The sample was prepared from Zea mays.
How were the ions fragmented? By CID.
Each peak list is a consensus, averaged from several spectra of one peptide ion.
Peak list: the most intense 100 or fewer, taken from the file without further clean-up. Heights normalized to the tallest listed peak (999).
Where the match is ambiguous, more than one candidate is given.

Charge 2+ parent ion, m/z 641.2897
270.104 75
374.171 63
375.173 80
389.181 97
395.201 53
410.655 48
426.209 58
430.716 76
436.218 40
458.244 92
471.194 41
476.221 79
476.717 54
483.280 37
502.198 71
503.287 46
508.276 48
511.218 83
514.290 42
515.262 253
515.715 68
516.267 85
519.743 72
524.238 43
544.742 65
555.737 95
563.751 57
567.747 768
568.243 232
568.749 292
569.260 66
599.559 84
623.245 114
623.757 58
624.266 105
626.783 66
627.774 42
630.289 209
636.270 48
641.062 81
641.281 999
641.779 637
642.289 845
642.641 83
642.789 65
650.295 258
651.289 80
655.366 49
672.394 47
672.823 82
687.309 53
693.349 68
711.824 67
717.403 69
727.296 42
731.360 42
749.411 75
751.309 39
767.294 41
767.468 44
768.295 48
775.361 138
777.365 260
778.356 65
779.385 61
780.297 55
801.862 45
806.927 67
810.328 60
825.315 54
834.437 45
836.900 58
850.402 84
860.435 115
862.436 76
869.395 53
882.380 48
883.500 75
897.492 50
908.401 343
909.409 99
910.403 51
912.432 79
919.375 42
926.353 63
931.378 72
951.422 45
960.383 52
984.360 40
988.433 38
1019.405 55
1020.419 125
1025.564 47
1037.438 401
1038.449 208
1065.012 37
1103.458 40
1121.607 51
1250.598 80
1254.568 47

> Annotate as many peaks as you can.
270.104 int DGP, 374.171 b3, 389.181 y6^2+, 458.244 y3, 515.262 y4, 516.267 y4 isotope, 567.747 y9^2+, 568.243 y9^2+ isotope, 568.749 y9^2+ 2nd isotope, 569.260 y9^2+ 3rd isotope, 630.289 y5, 641.281 prec^2+, 641.779 prec^2+ isotope, 642.289 prec^2+ 2nd isotope, 642.789 prec^2+ 3rd isotope, 767.294 b6, 777.365 y6, 778.356 y6 isotope, 908.401 y7, 909.409 y7 isotope, 910.403 y7 2nd isotope, 1020.419 y8-NH3, 1037.438 y8, 1038.449 y8 isotope

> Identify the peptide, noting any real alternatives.
FPEMFDGPWR
Estimated confidence: firm, 99%

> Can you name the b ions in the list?
b3 and b6.

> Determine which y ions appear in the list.
y3, y4, y5, y6, y7, y8 and y9.

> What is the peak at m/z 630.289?
The ion at m/z 630.289 is y5, corresponding to the last 5 residues (DGPWR), charge 1+.